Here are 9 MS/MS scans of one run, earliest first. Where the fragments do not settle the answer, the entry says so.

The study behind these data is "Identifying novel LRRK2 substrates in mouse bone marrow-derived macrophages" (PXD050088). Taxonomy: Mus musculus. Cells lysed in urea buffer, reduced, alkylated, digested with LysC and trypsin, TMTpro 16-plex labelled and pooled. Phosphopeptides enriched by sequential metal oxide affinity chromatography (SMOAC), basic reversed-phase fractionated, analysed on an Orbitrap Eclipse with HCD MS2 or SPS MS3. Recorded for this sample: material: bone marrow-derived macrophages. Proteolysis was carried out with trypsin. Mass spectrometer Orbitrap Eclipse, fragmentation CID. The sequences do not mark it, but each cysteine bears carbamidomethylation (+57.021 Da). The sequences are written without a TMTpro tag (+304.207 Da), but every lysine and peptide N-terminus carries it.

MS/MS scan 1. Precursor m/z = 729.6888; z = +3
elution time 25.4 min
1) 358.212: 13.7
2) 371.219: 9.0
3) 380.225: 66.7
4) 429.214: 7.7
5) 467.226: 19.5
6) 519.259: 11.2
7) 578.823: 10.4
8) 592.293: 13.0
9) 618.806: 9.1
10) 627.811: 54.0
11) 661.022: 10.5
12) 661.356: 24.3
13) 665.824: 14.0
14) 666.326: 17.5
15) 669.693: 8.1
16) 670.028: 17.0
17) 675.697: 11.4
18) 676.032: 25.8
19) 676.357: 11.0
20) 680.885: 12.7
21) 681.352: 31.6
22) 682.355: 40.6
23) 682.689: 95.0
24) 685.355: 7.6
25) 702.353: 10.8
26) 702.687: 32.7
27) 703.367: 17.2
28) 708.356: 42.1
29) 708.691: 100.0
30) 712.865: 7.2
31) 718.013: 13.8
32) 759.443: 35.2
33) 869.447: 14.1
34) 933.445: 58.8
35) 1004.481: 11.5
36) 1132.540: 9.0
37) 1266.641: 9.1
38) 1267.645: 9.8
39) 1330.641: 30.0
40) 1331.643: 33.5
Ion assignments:
933.445	y9
467.226	y9++
1004.481	y10
1132.540	y12
1330.641	y14
665.824	y14++
429.214	b4++
592.293	b8++
627.811	b9++
869.447	y9-CH4SO
1266.641	y14-CH4SO
759.443	b4-H3PO4
380.225	b4-H3PO4++
519.259	b6-H2O++
578.823	b9-H3PO4++
618.806	b9-H2O++
708.356	prec-CH4SO+++
666.326	y14++ M+1
708.691	prec-CH4SO+++ M+1
1267.645	y14-CH4SO M+1
1331.643	y14 M+1
Proposed peptides:
#1 RNTT[Phospho]PTGAAPPAGM[Oxidation]TSTR - 55%

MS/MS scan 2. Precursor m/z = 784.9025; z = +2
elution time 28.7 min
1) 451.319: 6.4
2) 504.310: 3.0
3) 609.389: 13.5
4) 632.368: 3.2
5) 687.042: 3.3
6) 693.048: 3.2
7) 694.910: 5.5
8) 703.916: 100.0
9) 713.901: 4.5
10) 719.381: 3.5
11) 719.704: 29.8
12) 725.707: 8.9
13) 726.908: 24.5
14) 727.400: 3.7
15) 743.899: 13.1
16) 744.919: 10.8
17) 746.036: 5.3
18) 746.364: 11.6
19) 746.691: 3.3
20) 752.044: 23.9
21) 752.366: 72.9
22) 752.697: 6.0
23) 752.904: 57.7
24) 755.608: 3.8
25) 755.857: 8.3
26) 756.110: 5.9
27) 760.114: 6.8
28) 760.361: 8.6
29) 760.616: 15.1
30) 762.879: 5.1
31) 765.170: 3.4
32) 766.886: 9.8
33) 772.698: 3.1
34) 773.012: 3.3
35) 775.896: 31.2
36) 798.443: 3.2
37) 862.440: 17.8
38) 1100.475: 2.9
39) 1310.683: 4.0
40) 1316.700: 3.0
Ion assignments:
451.319	y1
609.389	y3
504.310	b2
632.368	b3
862.440	b5-H3PO4
1100.475	b7-H2O
752.904	prec-CH4SO++
775.896	prec-H2O++
Proposed peptides:
#1 AQQM[Oxidation]T[Phospho]GTK - 90%
Monoisotopic mass: 1567.7926 Da | Matched intensity: 25% | Protein: Disintegrin and metalloproteinase domain-containing protein 15 (Adam15, O88839)

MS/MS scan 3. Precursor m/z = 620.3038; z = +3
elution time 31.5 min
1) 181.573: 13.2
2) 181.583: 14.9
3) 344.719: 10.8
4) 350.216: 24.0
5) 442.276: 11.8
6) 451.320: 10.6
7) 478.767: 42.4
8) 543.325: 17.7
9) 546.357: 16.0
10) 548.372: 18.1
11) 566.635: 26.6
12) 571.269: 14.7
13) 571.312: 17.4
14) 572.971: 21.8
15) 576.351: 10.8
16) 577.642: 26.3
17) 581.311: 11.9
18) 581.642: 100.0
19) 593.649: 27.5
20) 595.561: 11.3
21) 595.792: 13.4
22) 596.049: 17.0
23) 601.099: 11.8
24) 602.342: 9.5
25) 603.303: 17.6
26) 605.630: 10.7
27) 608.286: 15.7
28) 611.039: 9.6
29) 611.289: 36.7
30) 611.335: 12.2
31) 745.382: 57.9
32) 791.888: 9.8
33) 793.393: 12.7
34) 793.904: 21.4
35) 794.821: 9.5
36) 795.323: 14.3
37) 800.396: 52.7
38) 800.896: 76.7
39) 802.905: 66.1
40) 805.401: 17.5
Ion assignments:
442.276	y4
543.325	y5
350.216	y6++
478.767	y8++
805.401	b5-H3PO4
745.382	b11-H3PO4++
793.904	b12-H3PO4++
Proposed peptides:
#1 T[Phospho]NSSEQERTGLPR - 50%
#2 TNS[Phospho]SEQERTGLPR - 30%
#3 TNSS[Phospho]EQERTGLPR - 20%
The site of the modification is ambiguous.
Protein: WD repeat-containing protein 37 (Wdr37, Q8CBE3)

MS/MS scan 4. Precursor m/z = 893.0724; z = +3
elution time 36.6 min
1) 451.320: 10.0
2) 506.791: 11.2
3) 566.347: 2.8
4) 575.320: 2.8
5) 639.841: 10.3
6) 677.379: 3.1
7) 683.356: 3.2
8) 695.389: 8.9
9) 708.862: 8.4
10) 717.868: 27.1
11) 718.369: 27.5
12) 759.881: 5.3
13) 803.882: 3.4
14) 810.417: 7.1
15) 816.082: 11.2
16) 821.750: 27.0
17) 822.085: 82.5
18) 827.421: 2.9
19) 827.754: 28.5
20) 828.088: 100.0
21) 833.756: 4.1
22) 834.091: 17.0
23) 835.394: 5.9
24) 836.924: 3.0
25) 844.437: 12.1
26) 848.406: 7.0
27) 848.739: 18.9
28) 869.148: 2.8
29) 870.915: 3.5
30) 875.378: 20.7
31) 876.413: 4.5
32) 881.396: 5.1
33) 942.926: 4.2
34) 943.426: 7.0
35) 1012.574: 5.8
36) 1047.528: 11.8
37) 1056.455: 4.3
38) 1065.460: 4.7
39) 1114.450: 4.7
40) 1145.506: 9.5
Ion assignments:
451.320	y1
566.347	y2
695.389	y3
810.417	y4
1145.506	y7
1012.574	b3
506.791	b3++
575.320	b4++
639.841	b5++
683.356	b6++
677.379	y3-H2O
1047.528	y7-H3PO4
717.868	b7-H3PO4++
942.926	b11-H3PO4++
718.369	b7-H3PO4++ M+1
943.426	b11-H3PO4++ M+1
Proposed peptides:
#1 KCDHESS[Phospho]PGT[Phospho]DEDK - 98%
Monoisotopic mass: 2676.1961 Da | Matched intensity: 28% | Protein: Peptidyl-prolyl cis-trans isomerase G (Ppig, A2AR02)

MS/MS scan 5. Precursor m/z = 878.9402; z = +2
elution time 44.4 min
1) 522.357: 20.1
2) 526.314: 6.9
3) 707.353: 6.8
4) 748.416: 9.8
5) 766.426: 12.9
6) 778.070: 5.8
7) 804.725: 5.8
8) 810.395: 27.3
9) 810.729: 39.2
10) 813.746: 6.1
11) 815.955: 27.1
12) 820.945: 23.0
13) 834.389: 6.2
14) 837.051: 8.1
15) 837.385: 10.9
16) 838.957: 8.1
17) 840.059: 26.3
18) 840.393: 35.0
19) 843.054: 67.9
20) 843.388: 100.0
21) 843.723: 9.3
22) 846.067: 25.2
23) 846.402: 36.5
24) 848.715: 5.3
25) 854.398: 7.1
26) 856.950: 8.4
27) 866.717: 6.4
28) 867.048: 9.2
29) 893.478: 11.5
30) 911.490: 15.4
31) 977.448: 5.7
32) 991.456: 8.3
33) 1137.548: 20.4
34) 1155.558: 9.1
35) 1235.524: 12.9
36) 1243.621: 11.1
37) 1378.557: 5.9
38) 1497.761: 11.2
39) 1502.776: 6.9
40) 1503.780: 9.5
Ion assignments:
522.357	y2
766.426	y4
991.456	b5
1235.524	b7
748.416	y4-H2O
893.478	b5-H3PO4
1137.548	b7-H3PO4
Proposed peptides:
#1 TRS[Phospho]FDEDAK - 75%
#2 T[Phospho]RSFDEDAK - 15%
The site of the modification is ambiguous.
Protein: Chromatin-remodeling ATPase INO80 (Ino80, Q6ZPV2)

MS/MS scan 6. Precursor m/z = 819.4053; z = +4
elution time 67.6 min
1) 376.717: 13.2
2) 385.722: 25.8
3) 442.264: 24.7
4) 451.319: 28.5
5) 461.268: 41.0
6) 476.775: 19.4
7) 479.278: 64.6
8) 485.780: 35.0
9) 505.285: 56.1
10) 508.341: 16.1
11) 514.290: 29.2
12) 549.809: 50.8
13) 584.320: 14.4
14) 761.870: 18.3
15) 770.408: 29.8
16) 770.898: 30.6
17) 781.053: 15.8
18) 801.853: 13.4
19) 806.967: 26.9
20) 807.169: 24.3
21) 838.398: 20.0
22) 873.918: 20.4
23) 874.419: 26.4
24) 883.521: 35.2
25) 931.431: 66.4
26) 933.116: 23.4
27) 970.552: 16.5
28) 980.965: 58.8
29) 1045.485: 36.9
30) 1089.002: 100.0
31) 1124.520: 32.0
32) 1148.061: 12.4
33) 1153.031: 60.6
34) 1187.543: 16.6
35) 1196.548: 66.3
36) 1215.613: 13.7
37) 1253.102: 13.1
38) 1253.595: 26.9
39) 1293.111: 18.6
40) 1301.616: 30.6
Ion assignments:
838.398	y15++
873.918	y16++
931.431	y17++
980.965	y18++
1045.485	y19++
1089.002	y20++
1124.520	y21++
1153.031	y22++
1196.548	y23++
1301.616	y25++
479.278	b2
883.521	b6
970.552	b7
1187.543	y23-H2O++
1293.111	y25-NH3++
461.268	b2-H2O
874.419	y16++ M+1
Proposed peptides:
#1 SSPPPLSGASEVDAGELGSERTPPS[Phospho]PGRR - 55%
#2 SSPPPLSGASEVDAGELGS[Phospho]ERTPPSPGRR - 25%
#3 SSPPPLSGASEVDAGELGSERT[Phospho]PPSPGRR - 10%
The site of the modification is ambiguous.
Protein: Protein C-mannosyl-transferase DPY19L1 (Dpy19l1, A6X919)

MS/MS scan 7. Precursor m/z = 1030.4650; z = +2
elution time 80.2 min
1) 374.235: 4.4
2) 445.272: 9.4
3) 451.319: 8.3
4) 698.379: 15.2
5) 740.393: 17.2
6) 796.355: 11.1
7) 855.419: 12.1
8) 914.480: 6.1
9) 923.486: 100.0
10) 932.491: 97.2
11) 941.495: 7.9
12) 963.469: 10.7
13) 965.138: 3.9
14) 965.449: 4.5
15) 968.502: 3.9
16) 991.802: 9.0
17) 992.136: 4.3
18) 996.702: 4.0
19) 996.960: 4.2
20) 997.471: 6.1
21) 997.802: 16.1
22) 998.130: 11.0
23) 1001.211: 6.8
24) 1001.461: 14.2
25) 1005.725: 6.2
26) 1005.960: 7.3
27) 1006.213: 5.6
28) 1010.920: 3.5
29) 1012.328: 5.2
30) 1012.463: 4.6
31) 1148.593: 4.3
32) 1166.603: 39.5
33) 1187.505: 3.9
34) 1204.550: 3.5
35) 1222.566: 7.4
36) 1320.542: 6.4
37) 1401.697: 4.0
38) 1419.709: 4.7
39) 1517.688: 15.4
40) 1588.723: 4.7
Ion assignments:
451.319	y1
740.393	y3
855.419	y4
968.502	y5
1166.603	y7
1517.688	y10
1588.723	y11
1320.542	b9
1148.593	y7-H2O
1419.709	y10-H3PO4
445.272	b2-H3PO4
796.355	b5-H3PO4
1187.505	b8-H2O
1222.566	b9-H3PO4
Proposed peptides:
#1 S[Phospho]APSS[Phospho]PTLDCEK - 90%
#2 S[Phospho]APS[Phospho]SPTLDCEK - 10%
The site of the modification is ambiguous.
Monoisotopic mass: 2058.9231 Da | Matched intensity: 29% | Protein: Nuclear distribution protein nudE-like 1 (Ndel1, Q9ERR1)

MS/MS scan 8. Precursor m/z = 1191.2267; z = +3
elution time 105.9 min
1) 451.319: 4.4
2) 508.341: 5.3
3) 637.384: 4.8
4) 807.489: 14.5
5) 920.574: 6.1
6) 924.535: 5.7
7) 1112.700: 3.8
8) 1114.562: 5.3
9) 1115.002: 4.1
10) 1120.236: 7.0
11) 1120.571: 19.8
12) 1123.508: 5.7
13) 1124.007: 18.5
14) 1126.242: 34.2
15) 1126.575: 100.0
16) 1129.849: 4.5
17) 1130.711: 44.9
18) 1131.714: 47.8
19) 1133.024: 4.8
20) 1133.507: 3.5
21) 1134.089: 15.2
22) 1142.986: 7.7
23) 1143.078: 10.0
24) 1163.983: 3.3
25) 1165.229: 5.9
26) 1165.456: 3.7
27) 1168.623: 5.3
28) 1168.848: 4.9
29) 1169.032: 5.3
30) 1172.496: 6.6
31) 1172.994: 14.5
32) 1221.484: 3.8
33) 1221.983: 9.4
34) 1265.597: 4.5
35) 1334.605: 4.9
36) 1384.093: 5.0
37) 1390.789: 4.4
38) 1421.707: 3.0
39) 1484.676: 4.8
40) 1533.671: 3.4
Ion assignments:
451.319	y1
508.341	y2
637.384	y3
807.489	y5
920.574	y6
1130.711	y8
1265.597	b9
1221.484	b19++
1112.700	y8-H2O
924.535	b6-H3PO4
1172.496	b19-H3PO4++
1131.714	y8 M+1
1172.994	b19-H3PO4++ M+1
1221.983	b19++ M+1
Proposed peptides:
#1 LSRHGS[Phospho]GADS[Phospho]DYENTQSGDPLLGLEGK - 30%
#2 LSRHGS[Phospho]GADSDYENTQS[Phospho]GDPLLGLEGK - 15%
#3 LS[Phospho]RHGSGADS[Phospho]DYENTQSGDPLLGLEGK - 15%
#4 LS[Phospho]RHGSGADSDYENTQS[Phospho]GDPLLGLEGK - 5%
The site of the modification is ambiguous.

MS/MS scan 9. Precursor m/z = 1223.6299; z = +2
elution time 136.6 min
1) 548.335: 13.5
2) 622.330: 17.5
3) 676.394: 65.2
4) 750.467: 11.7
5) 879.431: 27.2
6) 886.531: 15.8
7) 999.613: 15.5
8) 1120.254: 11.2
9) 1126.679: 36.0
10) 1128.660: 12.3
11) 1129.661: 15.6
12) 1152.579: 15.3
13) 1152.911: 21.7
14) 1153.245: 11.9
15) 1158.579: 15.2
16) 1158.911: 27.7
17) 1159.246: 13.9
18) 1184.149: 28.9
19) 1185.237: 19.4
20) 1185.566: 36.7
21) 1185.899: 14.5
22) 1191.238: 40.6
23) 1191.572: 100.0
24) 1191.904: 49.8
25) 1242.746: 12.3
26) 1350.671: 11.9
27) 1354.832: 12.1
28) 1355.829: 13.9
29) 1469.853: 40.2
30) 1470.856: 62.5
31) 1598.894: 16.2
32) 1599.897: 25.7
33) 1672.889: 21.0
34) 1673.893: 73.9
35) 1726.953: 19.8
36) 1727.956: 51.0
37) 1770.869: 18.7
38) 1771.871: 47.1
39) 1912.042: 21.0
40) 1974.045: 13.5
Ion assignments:
1770.869	y15
548.335	b3
676.394	b4
886.531	b6
999.613	b7
1128.660	b8
1354.832	b10
1469.853	b11
1598.894	b12
1726.953	b13
622.330	y6-H3PO4
879.431	y8-H3PO4
1672.889	y15-H3PO4
1129.661	b8 M+1
1355.829	b10 M+1
1470.856	b11 M+1
1599.897	b12 M+1
Proposed peptides:
#1 ATAQPIIEILDEQPSPS[Phospho]PR - 65%
#2 ATAQPIIEILDEQPS[Phospho]PSPR - 35%
The site of the modification is ambiguous.
Protein: Sp110 nuclear body protein (Sp110, Q8BVK9)